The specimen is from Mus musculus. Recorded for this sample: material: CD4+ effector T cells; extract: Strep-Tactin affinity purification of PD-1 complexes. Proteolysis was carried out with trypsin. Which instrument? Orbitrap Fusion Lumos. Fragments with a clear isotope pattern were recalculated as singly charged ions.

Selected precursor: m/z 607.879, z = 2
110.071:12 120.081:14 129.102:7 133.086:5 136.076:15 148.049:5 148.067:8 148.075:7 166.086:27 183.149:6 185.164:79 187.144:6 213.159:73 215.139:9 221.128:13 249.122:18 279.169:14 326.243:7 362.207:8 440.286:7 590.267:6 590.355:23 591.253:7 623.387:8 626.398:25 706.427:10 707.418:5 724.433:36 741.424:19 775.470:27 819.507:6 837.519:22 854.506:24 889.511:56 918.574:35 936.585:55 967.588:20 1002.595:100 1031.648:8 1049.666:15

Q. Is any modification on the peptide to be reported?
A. Nope.

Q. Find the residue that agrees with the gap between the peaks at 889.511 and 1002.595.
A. It works out to 113.084, which fits leucine or isoleucine (L/I) (residue mass 113.084).

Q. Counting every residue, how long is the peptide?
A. 11 amino acid residues.

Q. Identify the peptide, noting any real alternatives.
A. LVINGKPITIF
Certainty: 99%

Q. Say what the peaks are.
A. 120.081 Imm-F | 148.075 y1-H2O | 166.086 y1 | 185.164 a2 | 187.144 int IT-CO | 213.159 b2 | 215.139 int IT | 279.169 y2 | 326.243 b3 | 362.207 y3-H2O | 440.286 b4 | 590.355 y5 | 775.470 y7 | 889.511 y8 | 918.574 b9-H2O | 936.585 b9 | 1002.595 y9 | 1049.666 b10

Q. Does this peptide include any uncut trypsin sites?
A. No missed cleavages.

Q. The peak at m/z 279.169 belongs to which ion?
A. Peak m/z 279.169 -> y2: the last 2 residues (IF), charge 1+.

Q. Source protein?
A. Glyceraldehyde-3-phosphate dehydrogenase (Gapdh, P16858), residues 65 to 75 (not unique: other genes encoding it, 2).